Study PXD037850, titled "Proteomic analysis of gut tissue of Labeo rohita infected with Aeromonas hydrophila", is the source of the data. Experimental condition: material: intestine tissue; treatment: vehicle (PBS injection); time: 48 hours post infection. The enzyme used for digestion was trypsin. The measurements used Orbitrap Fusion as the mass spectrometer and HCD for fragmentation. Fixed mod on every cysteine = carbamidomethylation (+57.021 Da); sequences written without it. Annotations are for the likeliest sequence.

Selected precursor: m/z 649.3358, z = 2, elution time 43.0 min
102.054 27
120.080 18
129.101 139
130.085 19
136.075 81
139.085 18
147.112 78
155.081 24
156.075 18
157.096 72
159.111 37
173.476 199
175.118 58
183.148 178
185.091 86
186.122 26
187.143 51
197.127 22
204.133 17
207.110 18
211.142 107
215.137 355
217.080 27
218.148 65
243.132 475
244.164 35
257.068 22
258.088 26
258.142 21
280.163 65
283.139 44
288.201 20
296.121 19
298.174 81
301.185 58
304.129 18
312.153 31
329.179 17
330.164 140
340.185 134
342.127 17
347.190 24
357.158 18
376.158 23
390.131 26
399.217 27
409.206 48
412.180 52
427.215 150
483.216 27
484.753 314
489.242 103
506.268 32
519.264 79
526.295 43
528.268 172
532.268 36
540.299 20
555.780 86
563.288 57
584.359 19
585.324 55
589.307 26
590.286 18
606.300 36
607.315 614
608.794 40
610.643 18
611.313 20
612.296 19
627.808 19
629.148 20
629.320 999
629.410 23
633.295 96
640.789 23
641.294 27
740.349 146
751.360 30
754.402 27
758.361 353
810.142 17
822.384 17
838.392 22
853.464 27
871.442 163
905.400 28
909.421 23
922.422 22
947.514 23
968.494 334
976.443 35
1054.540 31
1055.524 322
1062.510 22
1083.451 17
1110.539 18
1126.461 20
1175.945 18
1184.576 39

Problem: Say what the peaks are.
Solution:
Imm-E	102.054
y1-H2O	129.101
y1-NH3	130.085
y1	147.112
int PG	155.081
int SP-CO	157.096
int PI-CO	183.148
int SP	185.091
int PI	211.142
a2	215.137
int ES	217.080
y2	218.148
b2	243.132
int SPI-H2O	280.163
int PGQ	283.139
int SPI	298.174
b3-H2O	312.153
y3-H2O	329.179
b3	330.164
int PIE	340.185
y3	347.190
b4-H2O	409.206
int EPGQ	412.180
b4	427.215
int PGQEA	483.216
y9^2	484.753
y10-H2O^2	519.264
y10^2	528.268
y5	532.268
b5	540.299
y6-H2O	611.313
y6-NH3	612.296
y6	629.320
y7-H2O	740.349
y7	758.361
y8	871.442
y9	968.494
y10	1055.524
b10-H2O	1062.510
y11	1184.576

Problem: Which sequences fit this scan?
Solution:
1. LESPIEPGQEAK 99%

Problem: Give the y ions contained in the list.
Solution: y1, y2, y3, y5, y6, y7, y8, y9, y10 and y11.

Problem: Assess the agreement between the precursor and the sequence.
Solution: Calculation gives m/z 649.3353, hence an error of +0.7 ppm.

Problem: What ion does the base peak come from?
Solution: m/z 629.320 is identified as y6, representing the last 6 residues (PGQEAK), charge 1+.

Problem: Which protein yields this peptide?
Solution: protein-glutamine gamma-glutamyltransferase (ROHU_005498, A0A498N4K0), residues 2504 to 2515; it is shared, with other genes numbering 1.